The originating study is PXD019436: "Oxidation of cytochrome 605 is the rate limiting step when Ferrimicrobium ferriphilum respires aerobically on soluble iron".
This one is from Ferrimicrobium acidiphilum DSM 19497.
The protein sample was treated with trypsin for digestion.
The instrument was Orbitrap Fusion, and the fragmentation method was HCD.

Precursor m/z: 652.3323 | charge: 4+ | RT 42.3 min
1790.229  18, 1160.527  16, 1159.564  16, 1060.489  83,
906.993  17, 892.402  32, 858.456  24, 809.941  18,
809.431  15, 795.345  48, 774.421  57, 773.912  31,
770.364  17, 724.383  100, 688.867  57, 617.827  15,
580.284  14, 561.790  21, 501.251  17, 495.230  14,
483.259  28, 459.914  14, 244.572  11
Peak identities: 770.364 y6; 617.827 y10 2+; 688.867 y12 2+ +AA; 724.383 y13 2+ +A; 483.259 y13 3+; 773.912 y14 2+ +V; 809.431 y15 2+ +A; 795.345 b7; 892.402 b8 +P; 495.230 b9 2+ +P; 1060.489 b10 +A; 1159.564 b11 +V; 580.284 b11 2+; 774.421 y14 2+ iso1
ID: (pyro)-QFNGVHEPPAVAAALHTLSHWNAR
Confidence: fairly high
Modified residues: cyclisation to pyroglutamate on the N-terminus; Chemical formula: C118H172N36O32; Theoretical neutral mass: 2605.2938 Da; Precursor mass error: +2.4 ppm; Intensity explained: 77%; Bond coverage: 8 of 23; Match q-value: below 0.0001; Protein: Acyl-homoserine lactone acylase QuiP (quiP, A0A0D8FX35); Residues whose order the peaks leave open: Q1-E7, L15-L18, S19-R24